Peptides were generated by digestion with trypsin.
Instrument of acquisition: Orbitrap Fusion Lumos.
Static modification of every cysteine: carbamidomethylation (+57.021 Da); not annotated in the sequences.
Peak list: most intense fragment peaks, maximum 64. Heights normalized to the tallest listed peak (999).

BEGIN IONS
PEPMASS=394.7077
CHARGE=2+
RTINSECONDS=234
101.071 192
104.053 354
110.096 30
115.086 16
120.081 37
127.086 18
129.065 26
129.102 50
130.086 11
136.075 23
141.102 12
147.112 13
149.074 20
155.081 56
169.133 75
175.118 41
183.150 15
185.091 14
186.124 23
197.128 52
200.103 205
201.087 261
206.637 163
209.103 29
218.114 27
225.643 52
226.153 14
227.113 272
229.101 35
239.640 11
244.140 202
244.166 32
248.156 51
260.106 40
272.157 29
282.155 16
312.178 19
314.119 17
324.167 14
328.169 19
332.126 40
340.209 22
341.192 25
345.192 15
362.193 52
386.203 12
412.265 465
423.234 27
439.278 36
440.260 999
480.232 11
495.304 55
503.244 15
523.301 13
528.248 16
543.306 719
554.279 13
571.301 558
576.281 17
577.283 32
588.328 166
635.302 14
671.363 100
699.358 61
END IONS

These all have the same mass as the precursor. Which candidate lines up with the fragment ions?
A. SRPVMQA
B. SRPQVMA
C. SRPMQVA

Which one? A, SRPVMQA.

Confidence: 98%
Ion assignments:
- 101.071: Imm-Q
- 104.053: Imm-M
- 169.133: internal PV-CO
- 197.128: internal PV
- 200.103: y2-H2O
- 201.087: y2-NH3
- 218.114: y2
- 227.113: b2-NH3
- 244.140: b2
- 260.106: internal MQ
- 324.167: b3-NH3
- 328.169: internal PVM
- 332.126: y3-NH3
- 341.192: b3
- 412.265: a4
- 423.234: b4-NH3
- 440.260: b4
- 528.248: y5-NH3
- 543.306: a5
- 554.279: b5-NH3
- 571.301: b5
- 671.363: a6
- 699.358: b6